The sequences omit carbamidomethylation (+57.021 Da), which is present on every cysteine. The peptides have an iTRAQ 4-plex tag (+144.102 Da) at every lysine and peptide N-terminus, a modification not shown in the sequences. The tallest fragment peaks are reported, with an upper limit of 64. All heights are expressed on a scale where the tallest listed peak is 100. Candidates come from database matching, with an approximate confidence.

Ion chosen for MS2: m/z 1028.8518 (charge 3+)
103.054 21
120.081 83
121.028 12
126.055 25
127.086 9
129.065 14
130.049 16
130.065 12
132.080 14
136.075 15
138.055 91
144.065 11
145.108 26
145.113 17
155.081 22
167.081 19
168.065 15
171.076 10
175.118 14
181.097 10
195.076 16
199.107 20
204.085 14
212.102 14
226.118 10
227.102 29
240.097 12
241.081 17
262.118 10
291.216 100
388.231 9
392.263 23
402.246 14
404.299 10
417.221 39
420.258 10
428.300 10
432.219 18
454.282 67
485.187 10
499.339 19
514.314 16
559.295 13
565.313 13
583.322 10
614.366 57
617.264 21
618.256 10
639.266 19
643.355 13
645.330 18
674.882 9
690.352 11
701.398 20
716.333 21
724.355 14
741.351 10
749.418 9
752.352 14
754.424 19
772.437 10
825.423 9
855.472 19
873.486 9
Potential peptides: {"LLGADSATVFNIQEPEEETANQEYK": "90%"}
Mass error: +5.1 ppm; Share of listed intensity explained: 37%; Species: Homo sapiens; Neutral mass: 3083.534 Da; Stretches of unproven order: L1-G3, V9-E14, P15-A20, N21-Q22
What each peak is: 120.081 [imm(F)], 136.075 [imm(Y)], 291.216 [y1], 428.300 [b3], 454.282 [y2], 485.187 [internal EPEE], 499.339 [b4], 565.313 [y3-H2O], 583.322 [y3], 614.366 [b5], 701.398 [b6], 741.351 [y11²⁺], 754.424 [b7-H2O], 772.437 [b7], 825.423 [y5], 855.472 [b8-H2O], 873.486 [b8]

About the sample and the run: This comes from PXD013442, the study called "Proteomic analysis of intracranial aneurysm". This one is from Homo sapiens. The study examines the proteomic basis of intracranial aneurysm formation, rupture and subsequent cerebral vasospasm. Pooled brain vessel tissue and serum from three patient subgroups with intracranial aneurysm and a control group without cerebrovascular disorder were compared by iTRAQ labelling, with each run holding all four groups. The sample: material: brain vessel tissue; groups in itraq mix: control and three intracranial aneurysm subgroups (pooled). Digested with trypsin. MS/MS on LTQ Orbitrap, fragmentation by HCD.